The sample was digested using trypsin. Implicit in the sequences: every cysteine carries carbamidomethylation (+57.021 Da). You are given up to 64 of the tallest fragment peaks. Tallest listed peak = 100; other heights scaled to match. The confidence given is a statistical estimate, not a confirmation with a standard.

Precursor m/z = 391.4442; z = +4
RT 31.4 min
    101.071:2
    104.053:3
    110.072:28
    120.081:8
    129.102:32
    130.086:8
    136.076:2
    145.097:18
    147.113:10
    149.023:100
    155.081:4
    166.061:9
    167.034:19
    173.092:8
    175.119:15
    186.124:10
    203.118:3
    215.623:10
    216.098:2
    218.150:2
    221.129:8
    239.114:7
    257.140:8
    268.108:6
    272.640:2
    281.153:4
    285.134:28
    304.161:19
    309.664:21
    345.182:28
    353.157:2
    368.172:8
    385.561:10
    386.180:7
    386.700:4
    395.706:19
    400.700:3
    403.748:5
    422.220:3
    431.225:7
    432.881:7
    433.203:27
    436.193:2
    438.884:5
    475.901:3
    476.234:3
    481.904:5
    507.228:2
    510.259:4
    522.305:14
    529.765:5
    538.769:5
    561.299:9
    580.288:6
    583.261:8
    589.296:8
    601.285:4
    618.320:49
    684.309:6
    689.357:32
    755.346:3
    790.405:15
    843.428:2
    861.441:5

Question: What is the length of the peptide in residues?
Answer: 15 amino acid residues.

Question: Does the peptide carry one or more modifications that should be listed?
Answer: No modifications to list.

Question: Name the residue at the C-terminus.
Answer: It is arginine (R).

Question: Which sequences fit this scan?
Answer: TFHTGGTATAGKEER [0.99]

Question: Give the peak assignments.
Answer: {"Imm-H": 110.072, "Imm-F": 120.081, "TA-CO internal": 145.097, "TA-H2O internal": 155.081, "TA internal": 173.092, "y1": 175.119, "GK internal": 186.124, "TGG internal": 216.098, "a2": 221.129, "HT internal": 239.114, "FH-CO internal": 257.140, "y4-NH3^2": 272.640, "y4^2": 281.153, "FH internal": 285.134, "y2": 304.161, "y5^2": 309.664, "y6^2": 345.182, "HTGG internal": 353.157, "b3-H2O": 368.172, "b3": 386.180, "y7-H2O^2": 386.700, "y7^2": 395.706, "y8-H2O^2": 422.220, "y8^2": 431.225, "y3": 433.203, "y13^3": 438.884, "y10^2": 510.259, "y11-H2O^2": 529.765, "y11^2": 538.769, "y4": 561.299, "y12-H2O^2": 580.288, "b6-H2O": 583.261, "y12^2": 589.296, "y5": 618.320, "b7-H2O": 684.309, "y6": 689.357, "b8-H2O": 755.346, "y7": 790.405, "y8-H2O": 843.428, "y8": 861.441}

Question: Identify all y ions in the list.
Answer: y1, y2, y3, y4, y5, y6, y7, y8, y10, y11, y12 and y13.

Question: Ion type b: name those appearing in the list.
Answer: b3.